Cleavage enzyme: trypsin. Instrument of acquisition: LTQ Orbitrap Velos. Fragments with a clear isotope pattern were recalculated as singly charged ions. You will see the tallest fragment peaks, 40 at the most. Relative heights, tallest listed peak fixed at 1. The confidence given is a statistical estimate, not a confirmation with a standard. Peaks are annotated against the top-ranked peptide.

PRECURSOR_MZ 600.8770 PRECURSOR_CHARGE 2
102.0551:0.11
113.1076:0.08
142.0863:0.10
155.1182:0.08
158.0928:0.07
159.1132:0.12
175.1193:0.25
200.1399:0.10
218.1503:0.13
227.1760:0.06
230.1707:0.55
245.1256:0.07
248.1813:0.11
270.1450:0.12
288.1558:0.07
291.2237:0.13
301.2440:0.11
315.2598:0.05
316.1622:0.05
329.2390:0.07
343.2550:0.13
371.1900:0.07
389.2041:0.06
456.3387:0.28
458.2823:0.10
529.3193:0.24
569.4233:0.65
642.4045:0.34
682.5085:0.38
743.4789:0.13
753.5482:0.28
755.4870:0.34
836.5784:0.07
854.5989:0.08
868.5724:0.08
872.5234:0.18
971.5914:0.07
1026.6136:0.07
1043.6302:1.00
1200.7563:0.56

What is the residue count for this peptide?
Peptide length = 9 residues.

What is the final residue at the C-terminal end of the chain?
Arginine (R)

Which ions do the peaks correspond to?
175.1193 (y1); 743.4789 (y7); 872.5234 (y8); 329.2390 (b1); 458.2823 (b2); 529.3193 (b3); 642.4045 (b4); 755.4870 (b5); 868.5724 (b6); 158.0928 (y1-NH3); 245.1256 (y2-NH3); 316.1622 (y3-NH3); 301.2440 (a1); 1200.7563 (precursor); 102.0551 (imm(E)); 230.1707 (tag ion)

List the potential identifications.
{"[TMT6plex]-VEAILLASR": "very high, 99%"}

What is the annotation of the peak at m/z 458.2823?
m/z 458.2823 is identified as b2, representing the first 2 residues (VE), charge 1+.

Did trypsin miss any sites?
None.

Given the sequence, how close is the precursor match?
That is an error of -3.8 ppm, since the calculated m/z is 600.8793.